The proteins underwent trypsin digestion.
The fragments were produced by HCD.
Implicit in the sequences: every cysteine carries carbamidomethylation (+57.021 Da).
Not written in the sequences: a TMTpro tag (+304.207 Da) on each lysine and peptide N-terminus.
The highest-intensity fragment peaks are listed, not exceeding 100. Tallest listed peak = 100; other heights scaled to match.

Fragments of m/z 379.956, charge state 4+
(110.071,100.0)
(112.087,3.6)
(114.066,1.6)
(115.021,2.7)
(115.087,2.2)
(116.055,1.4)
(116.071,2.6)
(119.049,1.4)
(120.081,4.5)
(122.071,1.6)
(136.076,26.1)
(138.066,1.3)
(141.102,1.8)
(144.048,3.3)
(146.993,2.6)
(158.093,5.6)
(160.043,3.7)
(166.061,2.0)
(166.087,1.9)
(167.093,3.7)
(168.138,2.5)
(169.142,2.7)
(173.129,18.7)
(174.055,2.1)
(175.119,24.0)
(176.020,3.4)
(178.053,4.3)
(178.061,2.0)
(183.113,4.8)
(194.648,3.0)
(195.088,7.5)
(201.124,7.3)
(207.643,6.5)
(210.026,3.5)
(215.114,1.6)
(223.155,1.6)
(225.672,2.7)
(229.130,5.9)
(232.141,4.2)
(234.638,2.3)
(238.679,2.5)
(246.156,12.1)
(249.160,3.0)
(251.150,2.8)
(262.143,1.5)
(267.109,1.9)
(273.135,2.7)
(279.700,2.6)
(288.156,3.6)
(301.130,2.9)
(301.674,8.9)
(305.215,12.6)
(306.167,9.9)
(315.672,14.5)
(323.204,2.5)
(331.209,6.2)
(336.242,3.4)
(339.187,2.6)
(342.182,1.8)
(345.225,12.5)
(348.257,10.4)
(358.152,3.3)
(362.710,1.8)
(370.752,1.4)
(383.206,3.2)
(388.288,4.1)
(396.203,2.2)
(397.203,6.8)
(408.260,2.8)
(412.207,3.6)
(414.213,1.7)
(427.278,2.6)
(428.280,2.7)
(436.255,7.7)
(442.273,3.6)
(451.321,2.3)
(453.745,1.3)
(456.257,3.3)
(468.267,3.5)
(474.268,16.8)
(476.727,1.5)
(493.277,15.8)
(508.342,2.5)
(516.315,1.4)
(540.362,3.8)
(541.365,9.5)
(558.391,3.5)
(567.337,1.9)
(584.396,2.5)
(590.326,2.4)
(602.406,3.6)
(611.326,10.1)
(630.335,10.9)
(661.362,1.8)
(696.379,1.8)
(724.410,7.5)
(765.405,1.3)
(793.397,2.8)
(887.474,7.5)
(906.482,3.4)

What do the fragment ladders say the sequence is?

The precursor's neutral mass is 1515.795 Da, given m/z 379.956 and charge 4+.

Stepping through the y ions from the C-terminus, beginning from water plus a proton (19.018):
y1 175.119: +156.101 = R
y2 246.156: +71.037 = A
y3 345.225: +99.069 = V
y4 474.268: +129.043 = E
y5 611.326: +137.058 = H
y6 724.410: +113.084 = L/I
y7 887.474: +163.064 = Y
How far from the last y ion to MH+? 629.33 = a gap, not read here

Here is the b series, read from the N-terminus and starting from a proton (1.007):
b1 436.255: +435.248 = M with the terminal +304.21
b2 493.277: +57.022 = G
b3 630.335: +137.058 = H
b4 793.397: +163.062 = Y
b5 906.482: +113.085 = L/I

The match is the peptide MGHYLHEVAR. Its calculated mass is 1515.794 Da. The mass differences alone cannot distinguish L from I.

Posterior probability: 0.99
What each peak is: 110.071 [H immonium] | 136.076 [Y immonium] | 175.119 [y1] | 474.268 [y4] | 493.277 [b2] | 315.672 [b3^2] | 305.215 [intact tag] | 345.225 [y3] | 246.156 [y2] | 630.335 [b3] | 611.326 [y5] | 306.167 [y5^2] | 436.255 [b1] | 195.088 [internal-GH] | 724.410 [y6] | 887.474 [y7] | 397.203 [b4^2] | 229.130 [y2-NH3] | 158.093 [y1-NH3] | 167.093 [internal-GH-CO] | 112.087 [R-NH3 immonium] | 906.482 [b5] | 456.257 [y4-H2O] | 358.152 [internal-GHY] | 301.130 [internal-HY] | 251.150 [internal-LH] | 793.397 [b4] | 408.260 [a1] | 273.135 [internal-HY-CO] | 267.109 [internal-HE] | 342.182 [y8^3] | 362.710 [y6^2] | 414.213 [internal-HYL] | 223.155 [internal-LH-CO] | 765.405 [a4] | 453.745 [b5^2]